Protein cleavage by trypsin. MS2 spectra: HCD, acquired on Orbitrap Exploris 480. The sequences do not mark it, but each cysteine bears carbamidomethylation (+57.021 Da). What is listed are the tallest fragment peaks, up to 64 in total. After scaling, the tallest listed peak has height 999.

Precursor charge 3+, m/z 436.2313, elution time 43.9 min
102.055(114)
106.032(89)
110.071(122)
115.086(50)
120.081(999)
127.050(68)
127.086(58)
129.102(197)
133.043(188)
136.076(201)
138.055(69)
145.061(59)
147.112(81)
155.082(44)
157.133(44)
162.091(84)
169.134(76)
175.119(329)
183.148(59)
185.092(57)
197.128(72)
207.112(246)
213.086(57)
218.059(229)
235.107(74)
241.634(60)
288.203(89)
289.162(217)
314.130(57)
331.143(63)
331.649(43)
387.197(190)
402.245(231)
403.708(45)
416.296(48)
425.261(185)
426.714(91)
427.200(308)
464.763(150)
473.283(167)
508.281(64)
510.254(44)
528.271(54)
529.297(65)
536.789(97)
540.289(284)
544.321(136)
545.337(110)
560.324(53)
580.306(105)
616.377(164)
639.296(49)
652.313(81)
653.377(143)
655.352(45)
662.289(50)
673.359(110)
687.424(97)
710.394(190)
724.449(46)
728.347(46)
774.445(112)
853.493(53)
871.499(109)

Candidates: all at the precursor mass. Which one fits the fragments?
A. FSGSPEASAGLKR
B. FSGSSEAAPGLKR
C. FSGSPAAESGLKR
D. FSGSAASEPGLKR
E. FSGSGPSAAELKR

Best fit: E
Ion types: b and y; matched: 7 for A, 7 for B, 7 for C, 7 for D and 11 for E.

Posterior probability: 99%
Matched peaks: 120.081 is immonium F; 175.119 is y1+; 207.112 is a2+; 616.377 is y5+; 464.763 is y9++; 102.055 is immonium E; 774.445 is y7+; 545.337 is y4+; 871.499 is y8+; 580.306 is y12++; 536.789 is y11++; 235.107 is b2+; 508.281 is y10++; 528.271 is y11-NH3++; 853.493 is y8-H2O+; 416.296 is y3+